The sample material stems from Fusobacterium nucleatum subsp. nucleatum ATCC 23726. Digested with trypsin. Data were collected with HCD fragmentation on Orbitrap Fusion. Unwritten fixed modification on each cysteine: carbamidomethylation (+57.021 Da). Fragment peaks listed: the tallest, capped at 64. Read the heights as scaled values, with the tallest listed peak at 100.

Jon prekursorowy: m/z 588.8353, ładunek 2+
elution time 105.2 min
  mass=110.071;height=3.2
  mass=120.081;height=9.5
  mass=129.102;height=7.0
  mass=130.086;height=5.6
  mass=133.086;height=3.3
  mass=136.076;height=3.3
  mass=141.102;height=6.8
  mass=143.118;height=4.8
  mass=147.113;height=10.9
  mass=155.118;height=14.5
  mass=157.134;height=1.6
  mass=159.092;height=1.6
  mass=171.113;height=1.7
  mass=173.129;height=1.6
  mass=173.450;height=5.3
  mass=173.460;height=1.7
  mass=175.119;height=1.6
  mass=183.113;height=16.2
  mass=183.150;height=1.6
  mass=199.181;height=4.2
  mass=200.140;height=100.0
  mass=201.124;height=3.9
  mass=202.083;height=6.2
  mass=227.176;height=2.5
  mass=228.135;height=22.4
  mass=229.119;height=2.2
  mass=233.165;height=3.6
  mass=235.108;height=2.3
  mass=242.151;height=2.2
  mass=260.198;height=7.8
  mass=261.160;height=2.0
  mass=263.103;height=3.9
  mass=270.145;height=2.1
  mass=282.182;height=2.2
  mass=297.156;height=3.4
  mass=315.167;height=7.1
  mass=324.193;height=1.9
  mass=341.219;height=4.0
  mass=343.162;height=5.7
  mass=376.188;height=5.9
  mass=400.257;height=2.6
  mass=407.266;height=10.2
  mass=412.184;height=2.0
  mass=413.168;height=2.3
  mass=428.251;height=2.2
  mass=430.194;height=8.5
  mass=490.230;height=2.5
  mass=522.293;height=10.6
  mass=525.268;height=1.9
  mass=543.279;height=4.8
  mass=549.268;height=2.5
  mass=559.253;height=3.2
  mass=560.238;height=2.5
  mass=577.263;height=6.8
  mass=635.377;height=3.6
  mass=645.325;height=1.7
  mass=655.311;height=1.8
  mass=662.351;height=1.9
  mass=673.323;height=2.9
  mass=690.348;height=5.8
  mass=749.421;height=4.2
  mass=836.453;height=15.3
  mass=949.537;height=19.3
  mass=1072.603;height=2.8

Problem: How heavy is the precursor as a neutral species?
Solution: A neutral mass of 1175.656 Da follows from (m/z − 1.00728) × 2.

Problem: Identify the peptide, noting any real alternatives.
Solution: NILSNIDFIK - near certain, 99%

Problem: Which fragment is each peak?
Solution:
147.113 → y1
260.198 → y2
407.266 → y3
522.293 → y4
635.377 → y5
749.421 → y6
836.453 → y7
949.537 → y8
228.135 → b2
341.219 → b3
428.251 → b4
129.102 → y1-H2O
130.086 → y1-NH3
324.193 → b3-NH3
525.268 → b5-NH3
200.140 → a2
400.257 → a4
173.129 → internal-LS-CO
183.113 → internal-LS-H2O
199.181 → internal-IL-CO
201.124 → internal-LS
202.083 → internal-SN
227.176 → internal-IL
229.119 → internal-ID
233.165 → internal-FI-CO
235.108 → internal-DF-CO
261.160 → internal-FI
263.103 → internal-DF
297.156 → internal-LSN-H2O
315.167 → internal-LSN
343.162 → internal-NID
376.188 → internal-IDF
430.194 → internal-SNID
490.230 → internal-NIDF
120.081 → imm. F

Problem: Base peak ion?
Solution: The peak at m/z 200.140 is the ion a2, which here means the first 2 residues (NI), charge 1+, minus CO.

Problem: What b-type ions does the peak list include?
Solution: b2, b3 and b4.